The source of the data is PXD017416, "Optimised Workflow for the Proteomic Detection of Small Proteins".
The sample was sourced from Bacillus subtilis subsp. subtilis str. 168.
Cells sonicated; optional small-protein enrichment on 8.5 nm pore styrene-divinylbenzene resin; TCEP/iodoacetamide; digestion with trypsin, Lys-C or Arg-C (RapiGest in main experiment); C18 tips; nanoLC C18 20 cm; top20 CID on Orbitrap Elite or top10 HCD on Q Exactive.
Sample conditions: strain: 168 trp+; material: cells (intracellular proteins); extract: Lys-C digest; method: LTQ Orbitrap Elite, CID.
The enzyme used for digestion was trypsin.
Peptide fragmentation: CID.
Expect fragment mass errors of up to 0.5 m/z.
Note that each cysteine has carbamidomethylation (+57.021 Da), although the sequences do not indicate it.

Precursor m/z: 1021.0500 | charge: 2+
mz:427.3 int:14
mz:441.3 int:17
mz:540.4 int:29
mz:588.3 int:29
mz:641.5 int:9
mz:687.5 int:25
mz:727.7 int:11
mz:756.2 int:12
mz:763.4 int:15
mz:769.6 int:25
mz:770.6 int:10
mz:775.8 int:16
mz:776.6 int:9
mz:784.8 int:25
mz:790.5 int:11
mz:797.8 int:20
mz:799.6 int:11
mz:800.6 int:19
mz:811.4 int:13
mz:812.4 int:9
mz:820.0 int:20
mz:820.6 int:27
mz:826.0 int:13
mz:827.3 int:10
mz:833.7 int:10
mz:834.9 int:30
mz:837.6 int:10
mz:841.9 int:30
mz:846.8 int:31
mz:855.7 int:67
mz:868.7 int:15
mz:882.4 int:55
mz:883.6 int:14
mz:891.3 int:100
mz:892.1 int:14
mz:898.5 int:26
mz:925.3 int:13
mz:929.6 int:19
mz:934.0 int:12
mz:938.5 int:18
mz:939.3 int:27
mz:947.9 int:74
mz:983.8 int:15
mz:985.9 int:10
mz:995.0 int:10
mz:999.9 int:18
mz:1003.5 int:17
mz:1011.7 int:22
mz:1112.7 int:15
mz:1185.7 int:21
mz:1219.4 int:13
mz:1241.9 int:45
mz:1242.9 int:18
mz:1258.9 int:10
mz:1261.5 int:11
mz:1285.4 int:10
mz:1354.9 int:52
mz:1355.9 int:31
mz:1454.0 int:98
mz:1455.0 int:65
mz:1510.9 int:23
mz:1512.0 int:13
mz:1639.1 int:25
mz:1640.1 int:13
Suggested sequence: RQAAITQEITEIVGGAAALE
Chance of being right: 99%
Not ruled out: none in contention
Elemental formula: C87H149N25O31
Mass error: +0.2 ppm
Explained intensity: 60%
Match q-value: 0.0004
Taxon: Bacillus subtilis
Observed mass: 2040.085 Da
Specificity: one end was not made by the enzyme
Residues whose order the peaks leave open: R1-A4, G15-A16
Peak identities:
mz,ion
427.3,b4
540.4,b5
588.3,y7
641.5,b6
687.5,y8
727.7,b13++
756.2,b14++
769.6,b7
770.6,b7 isotope
800.6,y9
855.7,b17++
891.3,b18++
898.5,b8
929.6,y10
947.9,b19++
983.8,a9
1011.7,b9
1112.7,b10
1241.9,b11
1242.9,b11 isotope
1354.9,b12
1355.9,b12 isotope
1454.0,b13
1455.0,b13 isotope
1510.9,b14
1512.0,b14 isotope
1639.1,b16
1640.1,b16 isotope